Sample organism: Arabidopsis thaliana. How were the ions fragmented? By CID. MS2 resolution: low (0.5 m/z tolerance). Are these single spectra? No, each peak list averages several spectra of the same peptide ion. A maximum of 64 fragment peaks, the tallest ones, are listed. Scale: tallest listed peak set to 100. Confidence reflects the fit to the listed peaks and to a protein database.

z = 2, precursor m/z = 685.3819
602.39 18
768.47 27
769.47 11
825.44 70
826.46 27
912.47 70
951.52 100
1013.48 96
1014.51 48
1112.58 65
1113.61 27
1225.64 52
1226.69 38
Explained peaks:
602.39,b5
768.47,y6
769.47,y6 iso1
825.44,y7
826.46,y7 iso1
912.47,y8
951.52,b8
1013.48,y9
1014.51,y9 iso1
1112.58,y10
1113.61,y10 iso1
Top candidate: [iTRAQ4plex]-LVTSGAYDGAK[iTRAQ4plex] (near certain)
Modified residues: an iTRAQ 4-plex tag on the N-terminus and an iTRAQ 4-plex tag on K11
Monoisotopic mass: 1368.7493 Da
Intensity explained: 86%
Backbone bonds with an ion: 6 of 10